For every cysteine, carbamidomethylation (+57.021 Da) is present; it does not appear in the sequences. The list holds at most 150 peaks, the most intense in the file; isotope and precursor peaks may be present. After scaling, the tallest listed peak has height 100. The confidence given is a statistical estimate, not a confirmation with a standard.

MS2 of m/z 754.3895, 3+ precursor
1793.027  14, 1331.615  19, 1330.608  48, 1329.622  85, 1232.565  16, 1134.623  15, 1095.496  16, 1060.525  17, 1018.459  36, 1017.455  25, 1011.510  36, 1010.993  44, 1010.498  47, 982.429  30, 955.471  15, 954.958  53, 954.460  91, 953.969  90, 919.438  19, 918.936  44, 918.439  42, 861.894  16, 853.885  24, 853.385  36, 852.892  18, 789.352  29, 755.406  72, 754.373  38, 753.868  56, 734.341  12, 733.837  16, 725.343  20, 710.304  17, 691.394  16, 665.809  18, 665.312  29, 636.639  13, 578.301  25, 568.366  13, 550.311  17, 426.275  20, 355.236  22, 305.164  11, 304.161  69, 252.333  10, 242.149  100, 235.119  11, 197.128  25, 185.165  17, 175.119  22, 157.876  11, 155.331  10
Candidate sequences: {"AAVLALQQHPHLNSAYQDER": "99%"}
Mods: none | Molecular formula: C98H153N31O31 | Mass error: +5.2 ppm | Explained intensity: 57% | Bond coverage: 12 of 19 | Protein's organism: Bacillus atrophaeus
Fragment assignments: 242.15 b3, 953.97 y16^2, 1329.62 y11, 304.16 y2, 1010.50 y17^2, 918.94 y15^2 M+1, 1010.99 y17^2 M+1, 918.44 y15^2, 853.39 y14-NH3^2, 982.43 y8, 665.31 y11^2, 789.35 y13-NH3^2, 853.89 y14-NH3^2 M+1, 355.24 b4, 175.12 y1, 426.28 b5, 725.34 y12-NH3^2, 919.44 y15^2 M+2, 665.81 y11^2 M+1, 852.89 y14-H2O^2, 710.30 y5, 861.89 y14^2, 1095.50 y9, 733.84 y12^2, 1232.57 y10, 734.34 y12^2 M+1, 235.12 int HP, 305.16 y2 M+1

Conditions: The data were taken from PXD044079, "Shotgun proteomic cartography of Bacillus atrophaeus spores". The sample material stems from Bacillus atrophaeus ATCC 9372. Recorded for this sample: strain: ATCC 9372; material: spores; extract: SDS-PAGE single band, trypsin digest. Digest: trypsin. Mass spectrometer: Q Exactive HF.